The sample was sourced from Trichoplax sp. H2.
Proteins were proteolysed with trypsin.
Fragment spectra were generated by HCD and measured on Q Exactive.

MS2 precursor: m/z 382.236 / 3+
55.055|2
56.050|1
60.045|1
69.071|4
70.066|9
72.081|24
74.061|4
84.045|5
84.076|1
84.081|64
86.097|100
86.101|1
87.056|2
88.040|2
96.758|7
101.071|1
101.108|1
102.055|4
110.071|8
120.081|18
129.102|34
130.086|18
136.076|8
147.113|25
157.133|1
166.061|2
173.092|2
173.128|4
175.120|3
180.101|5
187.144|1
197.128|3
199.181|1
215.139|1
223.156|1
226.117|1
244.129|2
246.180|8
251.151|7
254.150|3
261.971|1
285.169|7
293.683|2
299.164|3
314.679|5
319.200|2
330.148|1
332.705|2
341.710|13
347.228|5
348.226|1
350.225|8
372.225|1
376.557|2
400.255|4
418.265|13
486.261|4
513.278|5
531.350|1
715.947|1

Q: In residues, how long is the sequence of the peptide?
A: 10 amino acid residues.

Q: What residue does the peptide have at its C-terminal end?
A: Lysine, K.

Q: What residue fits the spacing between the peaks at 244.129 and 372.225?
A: gap=128.096; residue=lysine (K); residue mass=128.095

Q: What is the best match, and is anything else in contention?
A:
1. KDKELIATVK	secure, 99%

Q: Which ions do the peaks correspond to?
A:
m/z 86.097: immonium L/I
m/z 84.081: immonium K-NH3
m/z 129.102: y1-H2O+
m/z 147.113: y1+
m/z 72.081: immonium V
m/z 130.086: y1-NH3+
m/z 418.265: y4+
m/z 246.180: y2+
m/z 347.228: y3+
m/z 84.045: immonium E-H2O
m/z 400.255: y4-H2O+
m/z 74.061: y1++
m/z 102.055: immonium E
m/z 299.164: b5-NH3++
m/z 173.092: int AT
m/z 244.129: b2+
m/z 88.040: immonium D
m/z 376.557: parent-NH3+++
m/z 372.225: b3+
m/z 226.117: b2-H2O+
m/z 531.350: y5+
m/z 101.108: a1+

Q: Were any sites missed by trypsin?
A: It contains 2, located after K1 and K3.

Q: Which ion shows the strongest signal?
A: mz=86.097; ion=immonium L/I; description=the immonium ion of leucine or isoleucine

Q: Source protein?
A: Band 7 domain-containing protein (TRIADDRAFT_59005, B3S496, Trichoplax adhaerens), residues 277 to 286 (other genes whose proteins hold it: 1).